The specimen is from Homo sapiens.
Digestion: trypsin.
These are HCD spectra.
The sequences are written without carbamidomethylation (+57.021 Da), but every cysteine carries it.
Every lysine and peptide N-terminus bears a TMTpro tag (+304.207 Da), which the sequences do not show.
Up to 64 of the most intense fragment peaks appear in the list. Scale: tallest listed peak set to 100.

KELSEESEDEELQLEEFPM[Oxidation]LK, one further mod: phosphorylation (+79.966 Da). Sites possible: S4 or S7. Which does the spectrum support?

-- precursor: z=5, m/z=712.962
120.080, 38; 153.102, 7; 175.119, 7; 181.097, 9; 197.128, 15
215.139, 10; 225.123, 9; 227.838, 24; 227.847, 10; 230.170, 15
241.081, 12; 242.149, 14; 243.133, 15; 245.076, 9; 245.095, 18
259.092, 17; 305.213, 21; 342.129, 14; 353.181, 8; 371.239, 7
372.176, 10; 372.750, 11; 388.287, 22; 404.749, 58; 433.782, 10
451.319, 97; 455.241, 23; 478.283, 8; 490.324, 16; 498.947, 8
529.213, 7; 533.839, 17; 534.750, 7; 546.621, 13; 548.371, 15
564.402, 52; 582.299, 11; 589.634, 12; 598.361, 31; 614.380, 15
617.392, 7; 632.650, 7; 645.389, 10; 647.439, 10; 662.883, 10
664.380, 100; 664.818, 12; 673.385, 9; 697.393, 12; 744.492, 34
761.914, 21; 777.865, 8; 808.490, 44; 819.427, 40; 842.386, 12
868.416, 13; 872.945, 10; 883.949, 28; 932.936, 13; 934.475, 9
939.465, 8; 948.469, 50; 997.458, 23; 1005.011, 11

With the modification at S7, the peptide reads KELSEES[Phospho]EDEELQLEEFPM[Oxidation]LK. Ion evidence (b4++ at 533.839, b5++ at 598.361 and b6++ at 662.883) fits S7, not S4.

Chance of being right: 0.99
Assigned peaks:
| m/z | ion |
|---|---|
| 451.319 | y1 |
| 564.402 | y2 |
| 808.490 | y4 |
| 404.749 | y4++ |
| 478.283 | y5++ |
| 433.782 | b2++ |
| 490.324 | b3++ |
| 533.839 | b4++ |
| 598.361 | b5++ |
| 662.883 | b6++ |
| 868.416 | b9++ |
| 932.936 | b10++ |
| 997.458 | b11++ |
| 647.439 | y3-CH4SO |
| 744.492 | y4-CH4SO |
| 372.750 | y4-CH4SO++ |
| 697.393 | b7-H3PO4++ |
| 761.914 | b8-H3PO4++ |
| 819.427 | b9-H3PO4++ |
| 883.949 | b10-H3PO4++ |
| 948.469 | b11-H3PO4++ |
| 1005.011 | b12-H3PO4++ |
| 215.139 | int(EL-CO) |
| 225.123 | int(EL-H2O) |
| 241.081 | int(EE-H2O) |
| 242.149 | int(LQ) |
| 243.133 | int(EL) |
| 245.076 | int(ED) |
| 245.095 | int(PM[Oxidation]) |
| 259.092 | int(EE) |
| 372.176 | int(EEL) |
| 120.080 | immonium F |
| 305.213 | intact tag |